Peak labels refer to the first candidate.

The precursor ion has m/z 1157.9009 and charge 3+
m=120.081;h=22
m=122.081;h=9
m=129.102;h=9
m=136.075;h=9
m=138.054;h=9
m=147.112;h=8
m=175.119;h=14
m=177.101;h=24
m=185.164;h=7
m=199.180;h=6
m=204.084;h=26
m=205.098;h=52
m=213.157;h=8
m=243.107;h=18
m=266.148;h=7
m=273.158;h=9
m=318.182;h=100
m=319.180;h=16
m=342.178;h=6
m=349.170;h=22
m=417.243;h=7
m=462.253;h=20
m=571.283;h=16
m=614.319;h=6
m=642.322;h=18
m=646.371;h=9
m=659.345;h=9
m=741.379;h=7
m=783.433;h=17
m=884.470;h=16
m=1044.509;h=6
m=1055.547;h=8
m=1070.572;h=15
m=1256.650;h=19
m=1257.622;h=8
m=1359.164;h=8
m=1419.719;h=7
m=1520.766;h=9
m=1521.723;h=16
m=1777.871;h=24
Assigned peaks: 120.081 immonium F | 129.102 y1-H2O | 136.075 immonium Y | 147.112 y1 | 177.101 a2 | 185.164 int. LV-CO | 205.098 b2 | 213.157 int. LV | 243.107 int. NQ | 318.182 b3 | 342.178 int. VGNA | 349.170 y3 | 417.243 b4 | 462.253 y4 | 571.283 b6-NH3 | 642.322 b7-NH3 | 646.371 y6 | 659.345 b7 | 741.379 b8-NH3 | 783.433 y7 | 884.470 y8 | 1070.572 y9 | 1256.650 y10 | 1419.719 y11 | 1520.766 y12 | 1777.871 y15
First choice: GFLVGNAVTDNQYDSIGTVTYWWTHAIISDK
Confidence in the match: confident
Mods: none | Precursor mass error: +0.7 ppm | Intensity explained: 76% | Cleavages seen: 15 of 30 | Observed mass: 3470.681 Da

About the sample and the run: This one is from Arabidopsis thaliana. Sample details: strain: Col-0; material: seedling nuclei; time: 15-day-old seedlings; medium: MS medium with 1% sucrose; extract: nuclear protein extract. The peptides result from digestion with trypsin. Measured on Q Exactive Plus.